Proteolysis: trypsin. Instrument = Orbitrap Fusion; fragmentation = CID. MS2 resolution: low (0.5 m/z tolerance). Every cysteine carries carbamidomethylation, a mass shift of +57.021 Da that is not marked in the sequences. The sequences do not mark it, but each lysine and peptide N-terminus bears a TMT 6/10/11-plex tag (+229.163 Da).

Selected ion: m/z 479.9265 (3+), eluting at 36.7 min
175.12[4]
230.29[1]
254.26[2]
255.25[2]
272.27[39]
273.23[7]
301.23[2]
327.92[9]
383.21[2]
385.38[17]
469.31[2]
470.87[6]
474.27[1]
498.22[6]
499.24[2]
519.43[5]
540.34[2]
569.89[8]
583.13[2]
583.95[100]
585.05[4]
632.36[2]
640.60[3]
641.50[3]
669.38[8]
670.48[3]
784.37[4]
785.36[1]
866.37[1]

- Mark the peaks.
  175.12 -> y1; 255.25 -> y2-NH3; 272.27 -> y2; 301.23 -> b1; 327.92 -> y5++; 385.38 -> y6++; 469.31 -> b3; 470.87 -> b7++; 498.22 -> y4; 499.24 -> y4 iso1; 519.43 -> b8++; 540.34 -> b4; 583.95 -> b9++; 669.38 -> b5; 670.48 -> b5 iso1; 784.37 -> b6; 785.36 -> b6 iso1

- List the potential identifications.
  APAAEDRPEPR, probability 99%

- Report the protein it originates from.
  Transmembrane protein (PAPYR_3156, A0ABQ8UPY5), residues 150 to 160.

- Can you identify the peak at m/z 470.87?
  You are looking at b7++ at m/z 470.87, which corresponds to the first 7 residues (APAAEDR), charge 2+.